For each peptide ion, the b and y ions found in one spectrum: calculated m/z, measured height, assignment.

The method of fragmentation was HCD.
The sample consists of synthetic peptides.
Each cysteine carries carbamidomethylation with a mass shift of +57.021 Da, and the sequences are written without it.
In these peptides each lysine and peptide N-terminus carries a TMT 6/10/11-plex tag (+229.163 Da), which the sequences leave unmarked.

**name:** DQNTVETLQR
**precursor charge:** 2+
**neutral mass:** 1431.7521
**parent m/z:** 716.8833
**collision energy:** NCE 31
m/z & abundance [%] & Ion \\
175.119 & 81 & y1 \\
303.178 & 13 & y2 \\
345.197 & 71 & b1 \\
416.262 & 6 & y3 \\
473.256 & 26 & b2 \\
517.309 & 65 & y4 \\
587.299 & 19 & b3 \\
646.352 & 16 & y5 \\
688.346 & 35 & b4 \\
745.420 & 19 & y6 \\
787.415 & 45 & b5 \\
846.468 & 19 & y7 \\
916.457 & 100 & b6 \\
960.511 & 29 & y8 \\
1017.505 & 45 & b7 \\
1088.569 & 65 & y9 \\
1130.589 & 35 & b8 \\
1258.648 & 42 & b9 \\

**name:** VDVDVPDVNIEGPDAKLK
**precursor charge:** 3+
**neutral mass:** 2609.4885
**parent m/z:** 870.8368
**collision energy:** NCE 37
m/z & abundance [%] & Ion \\
329.239 & 16 & b1 \\
376.276 & 27 & y1 \\
423.812 & 2 & y3 2+ \\
444.266 & 42 & b2 \\
459.331 & 58 & y4 2+ \\
489.360 & 12 & y2 \\
516.845 & 2 & y5 2+ \\
543.334 & 11 & b3 \\
565.371 & 22 & y6 2+ \\
593.882 & 53 & y7 2+ \\
658.361 & 100 & b4 \\
714.945 & 9 & y9 2+ \\
757.429 & 85 & b5 \\
771.966 & 8 & y10 2+ \\
821.501 & 13 & y11 2+ \\
846.618 & 7 & y3 \\
917.655 & 15 & y4 \\
927.540 & 24 & y13 2+ \\
969.509 & 34 & b7 \\
977.075 & 6 & y14 2+ \\
1032.682 & 4 & y5 \\
1034.588 & 2 & y15 2+ \\
1061.575 & 3 & b16 2+ \\
1068.578 & 7 & b8 \\
1129.734 & 10 & y6 \\
1141.636 & 2 & y17 2+ \\
1182.620 & 13 & b9 \\
1186.756 & 21 & y7 \\
1315.799 & 10 & y8 \\
1424.747 & 3 & b11 \\
1428.883 & 2 & y9 \\

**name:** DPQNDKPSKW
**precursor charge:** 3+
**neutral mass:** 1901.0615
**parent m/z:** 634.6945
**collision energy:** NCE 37
m/z & abundance [%] & Ion \\
345.197 & 100 & b1 \\
442.250 & 1 & b2 \\
552.352 & 85 & y5 2+ \\
562.355 & 3 & y2 \\
570.308 & 4 & b3 \\
578.822 & 22 & b6 2+ \\
609.866 & 6 & y6 2+ \\
649.387 & 4 & y3 \\
666.887 & 6 & y7 2+ \\
670.864 & 1 & b8 2+ \\
684.351 & 4 & b4 \\
730.917 & 1 & y8 2+ \\
746.440 & 28 & y4 \\
779.443 & 59 & y9 2+ \\
799.378 & 36 & b5 \\
1103.698 & 1 & y5 \\

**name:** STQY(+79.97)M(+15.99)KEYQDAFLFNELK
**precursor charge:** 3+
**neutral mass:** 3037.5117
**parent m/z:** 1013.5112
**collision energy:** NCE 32
m/z & abundance [%] & Ion \\
317.202 & 31 & b1 \\
376.276 & 97 & y1 \\
418.250 & 20 & b2 \\
489.360 & 60 & y2 \\
546.308 & 13 & b3 \\
618.402 & 30 & y3 \\
647.319 & 8 & b6 2+ \\
711.841 & 38 & b7 2+ \\
732.445 & 65 & y4 \\
789.338 & 5 & b4 \\
793.372 & 25 & b8 2+ \\
857.402 & 23 & b9 2+ \\
879.514 & 100 & y5 \\
914.915 & 89 & b10 2+ \\
950.434 & 34 & b11 2+ \\
1023.968 & 42 & b12 2+ \\
1052.080 & 11 & y13 2+ \\
1080.510 & 38 & b13 2+ \\
1139.666 & 32 & y7 \\
1154.044 & 8 & b14 2+ \\
1210.703 & 83 & y8 \\
1211.066 & 10 & b15 2+ \\
1275.587 & 13 & b16 2+ \\
1325.730 & 18 & y9 \\
1453.789 & 9 & y10 \\

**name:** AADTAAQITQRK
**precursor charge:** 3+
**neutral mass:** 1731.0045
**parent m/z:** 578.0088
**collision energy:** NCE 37
m/z & abundance [%] & Ion \\
266.692 & 6 & y2 2+ \\
301.207 & 22 & b1 \\
372.244 & 10 & b2 \\
376.276 & 52 & y1 \\
381.245 & 7 & y4 2+ \\
487.271 & 69 & b3 \\
572.854 & 17 & y8 2+ \\
588.319 & 26 & b4 \\
623.377 & 100 & y9 2+ \\
659.356 & 48 & b5 \\
678.875 & 12 & b11 2+ \\
680.891 & 17 & y10 2+ \\
716.409 & 44 & y11 2+ \\
730.393 & 46 & b6 \\
761.483 & 9 & y4 \\
858.452 & 39 & b7 \\

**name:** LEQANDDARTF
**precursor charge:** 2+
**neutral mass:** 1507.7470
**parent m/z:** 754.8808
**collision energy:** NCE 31
m/z & abundance [%] & Ion \\
166.086 & 2 & y1 \\
267.134 & 7 & y2 \\
343.254 & 15 & b1 \\
423.235 & 2 & y3 \\
472.297 & 18 & b2 \\
494.272 & 100 & y4 \\
600.355 & 13 & b3 \\
609.299 & 22 & y5 \\
621.817 & 17 & b9 2+ \\
671.393 & 9 & b4 \\
672.341 & 5 & b10 2+ \\
724.326 & 2 & y6 \\
785.435 & 5 & b5 \\
838.369 & 3 & y7 \\
900.462 & 18 & b6 \\
909.406 & 4 & y8 \\
1015.489 & 49 & b7 \\
1037.465 & 5 & y9 \\
1086.526 & 4 & b8 \\
1166.507 & 8 & y10 \\

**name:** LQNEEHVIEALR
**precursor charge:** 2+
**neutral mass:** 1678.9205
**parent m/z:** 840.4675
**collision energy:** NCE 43
m/z & abundance [%] & Ion \\
175.119 & 100 & y1 \\
288.203 & 8 & y2 \\
343.254 & 43 & b1 \\
359.240 & 30 & y3 \\
471.313 & 17 & b2 \\
488.283 & 7 & y4 \\
490.754 & 65 & b6 2+ \\
540.288 & 9 & b7 2+ \\
585.356 & 18 & b3 \\
601.367 & 10 & y5 \\
661.351 & 5 & b9 2+ \\
700.435 & 9 & y6 \\
714.398 & 27 & b4 \\
837.494 & 17 & y7 \\
843.441 & 80 & b5 \\
966.537 & 10 & y8 \\
980.500 & 24 & b6 \\
1079.568 & 5 & b7 \\
1209.622 & 6 & y10 \\
1337.681 & 8 & y11 \\

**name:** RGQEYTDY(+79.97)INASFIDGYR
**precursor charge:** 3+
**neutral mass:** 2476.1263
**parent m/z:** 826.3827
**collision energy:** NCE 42
m/z & abundance [%] & Ion \\
175.119 & 28 & y1 \\
286.179 & 7 & b3 2+ \\
338.182 & 3 & y2 \\
350.701 & 23 & b4 2+ \\
386.271 & 7 & b1 \\
395.204 & 85 & y3 \\
432.232 & 8 & b5 2+ \\
443.293 & 4 & b2 \\
482.756 & 8 & b6 2+ \\
510.231 & 8 & y4 \\
540.270 & 100 & b7 2+ \\
623.315 & 8 & y5 \\
661.784 & 17 & b8 2+ \\
700.394 & 11 & b4 \\
770.383 & 6 & y6 \\
775.348 & 6 & b10 2+ \\
857.415 & 13 & y7 \\
928.452 & 9 & y8 \\
964.505 & 3 & b6 \\
1042.495 & 15 & y9 \\
1079.532 & 16 & b7 \\

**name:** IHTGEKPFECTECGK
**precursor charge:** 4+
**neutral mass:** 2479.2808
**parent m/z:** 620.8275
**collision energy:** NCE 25
m/z & abundance [%] & Ion \\
217.152 & 1 & y2 2+ \\
291.184 & 2 & b3 2+ \\
297.168 & 28 & y3 2+ \\
319.695 & 2 & b4 2+ \\
343.254 & 3 & b1 \\
361.689 & 5 & y4 2+ \\
375.566 & 6 & b6 3+ \\
376.276 & 14 & y1 \\
384.216 & 4 & b5 2+ \\
407.917 & 2 & b7 3+ \\
412.213 & 5 & y5 2+ \\
433.297 & 69 & y2 \\
456.940 & 4 & b8 3+ \\
480.313 & 7 & b2 \\
492.228 & 4 & y6 2+ \\
499.954 & 19 & b9 3+ \\
553.297 & 26 & b10 3+ \\
562.845 & 52 & b6 2+ \\
571.962 & 4 & y10 3+ \\
586.980 & 17 & b11 3+ \\
593.328 & 100 & y3 \\
629.994 & 52 & b12 3+ \\
678.810 & 7 & y9 2+ \\
683.338 & 17 & b13 3+ \\
684.906 & 7 & b8 2+ \\
702.345 & 2 & b14 3+ \\
722.370 & 30 & y4 \\
749.427 & 25 & b9 2+ \\
767.425 & 3 & b5 \\
823.418 & 11 & y5 \\
829.442 & 13 & b10 2+ \\
857.439 & 2 & y10 2+ \\
879.966 & 12 & b11 2+ \\
944.487 & 23 & b12 2+ \\
983.449 & 5 & y6 \\
1112.491 & 2 & y7 \\